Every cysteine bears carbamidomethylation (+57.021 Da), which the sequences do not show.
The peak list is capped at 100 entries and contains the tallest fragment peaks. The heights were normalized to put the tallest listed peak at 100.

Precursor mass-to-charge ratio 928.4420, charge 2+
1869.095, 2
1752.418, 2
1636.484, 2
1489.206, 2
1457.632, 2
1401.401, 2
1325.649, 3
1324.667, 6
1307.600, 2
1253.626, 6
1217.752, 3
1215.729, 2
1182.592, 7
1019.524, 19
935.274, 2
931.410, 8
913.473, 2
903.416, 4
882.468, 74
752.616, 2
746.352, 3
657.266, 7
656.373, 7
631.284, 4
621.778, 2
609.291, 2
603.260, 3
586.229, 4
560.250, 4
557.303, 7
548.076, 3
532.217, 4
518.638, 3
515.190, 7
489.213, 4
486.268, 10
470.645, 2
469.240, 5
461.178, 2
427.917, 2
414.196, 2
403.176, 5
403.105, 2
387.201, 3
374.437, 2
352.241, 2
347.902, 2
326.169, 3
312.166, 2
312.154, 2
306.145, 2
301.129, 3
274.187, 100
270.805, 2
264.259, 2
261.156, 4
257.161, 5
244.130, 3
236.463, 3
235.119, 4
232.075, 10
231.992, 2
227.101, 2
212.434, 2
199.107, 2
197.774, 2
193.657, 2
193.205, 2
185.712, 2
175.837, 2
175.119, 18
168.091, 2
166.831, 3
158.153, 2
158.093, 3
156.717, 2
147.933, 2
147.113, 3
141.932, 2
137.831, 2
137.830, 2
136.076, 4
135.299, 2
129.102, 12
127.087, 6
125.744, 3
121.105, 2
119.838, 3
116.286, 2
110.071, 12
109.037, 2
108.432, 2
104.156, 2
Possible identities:
1) (carb)-ACKEAAYHPEVAPDVR (98%)
PTMs: carbamylation on the N-terminus
Formula: C79H122N24O26S
Theoretical neutral mass: 1854.8683 Da
Mass error: +0.6 ppm
Protein: Talin-1 (TLN1, Q9Y490)
Stretches of unproven order: A1-K3, P9-E10, P13-D14
Assignments: 110.071 [imm(H)] | 136.076 [imm(Y)] | 158.093 [y1-NH3] | 175.119 [y1] | 199.107 [internal PE-CO] | 227.101 [internal PE] | 235.119 [internal HP] | 257.161 [y2-NH3] | 274.187 [y2] | 301.129 [internal YH] | 306.145 [internal AAY] | 312.154 [internal PDV] | 326.169 [internal PEV] | 403.176 [b3] | 469.240 [y4-NH3] | 486.268 [y4] | 489.213 [internal CKEA] | 515.190 [b4-NH3] | 532.217 [b4] | 557.303 [y5] | 586.229 [b5-NH3] | 603.260 [b5] | 609.291 [internal PEVAPD] | 656.373 [y6] | 657.266 [b6-NH3] | 882.468 [y8] | 1019.524 [y9] | 1182.592 [y10] | 1253.626 [y11] | 1324.667 [y12]

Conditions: Source species: Homo sapiens. Experimental condition: clinical group: histologically normal; time: adult; material: CD4+ T cells; extract: SDS-PAGE gel protein fractionation; method: gel fractionation, LTQ Orbitrap Velos; fraction: 34. Digestion of the proteins employed trypsin. Fragmentation type: HCD.